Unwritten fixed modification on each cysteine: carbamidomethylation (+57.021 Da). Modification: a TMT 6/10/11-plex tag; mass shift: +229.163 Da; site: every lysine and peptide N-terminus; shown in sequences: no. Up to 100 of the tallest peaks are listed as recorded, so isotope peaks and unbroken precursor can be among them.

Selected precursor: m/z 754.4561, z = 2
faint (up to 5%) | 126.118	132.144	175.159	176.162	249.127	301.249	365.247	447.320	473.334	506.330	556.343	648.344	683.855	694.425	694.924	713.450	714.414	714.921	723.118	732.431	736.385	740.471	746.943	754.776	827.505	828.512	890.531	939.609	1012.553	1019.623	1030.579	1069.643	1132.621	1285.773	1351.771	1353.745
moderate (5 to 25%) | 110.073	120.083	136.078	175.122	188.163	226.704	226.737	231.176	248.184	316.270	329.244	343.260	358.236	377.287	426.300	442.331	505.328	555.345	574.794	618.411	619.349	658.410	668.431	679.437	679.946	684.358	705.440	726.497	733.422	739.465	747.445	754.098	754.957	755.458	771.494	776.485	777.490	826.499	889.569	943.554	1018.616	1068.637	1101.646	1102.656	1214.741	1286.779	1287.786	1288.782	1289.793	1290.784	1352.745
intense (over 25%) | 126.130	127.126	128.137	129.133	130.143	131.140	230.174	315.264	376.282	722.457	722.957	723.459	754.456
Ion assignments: y1 +K at 376.282, y2 +E at 505.328, y3 +L at 618.411, y4 +S at 705.440, y5 +A at 776.485, y6 +I at 889.569, y7 +E at 1018.616, b1 +I at 343.260, b3 +M(+15.99)E at 619.349, b4 +I at 732.431, b8 at 1132.621, y8-CH4SO at 1101.646, b2-CH4SO at 426.300, b3-CH4SO at 555.345, b4-CH4SO at 668.431, b4-H2O at 714.414, b5-CH4SO at 739.465, b6-CH4SO at 826.499, b8-CH4SO at 1068.637, a1 at 315.264, precursor-CH4SO^2 at 722.457, precursor^2 at 754.456, whole tag at 230.174, tag reporter at 126.118, tag reporter at 126.130, tag reporter at 127.126, tag reporter at 128.137, tag reporter at 129.133, tag reporter at 130.143, tag reporter at 131.140, tag reporter iso1 at 132.144, whole tag iso1 at 231.176, a1 iso1 at 316.270, y1 iso1 at 377.287, y2 iso1 at 506.330, b3-CH4SO iso1 at 556.343, precursor-CH4SO^2 iso1 at 722.957, precursor-CH4SO^2 iso2 at 723.459, b5-CH4SO iso1 at 740.471, precursor^2 iso1 at 754.957, precursor^2 iso2 at 755.458, y5 iso1 at 777.490, b6-CH4SO iso1 at 827.505, b6-CH4SO iso2 at 828.512, y7 iso1 at 1019.623, b8-CH4SO iso1 at 1069.643, y8-CH4SO iso1 at 1102.656
Likeliest peptide: IM(+15.99)EIASLEK
Assignment confidence: confident
Runners-up: nothing close
Share of listed intensity explained: 76%
Precursor neutral mass: 1506.898 Da
Order not fixed by the main ion series: none

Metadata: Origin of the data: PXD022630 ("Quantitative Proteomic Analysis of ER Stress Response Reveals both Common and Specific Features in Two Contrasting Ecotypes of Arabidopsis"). The biological material was derived from Arabidopsis thaliana. Recorded for this sample: material: whole seedlings. Proteolysis was carried out with trypsin. The spectra come from Q Exactive, and fragmentation was by HCD.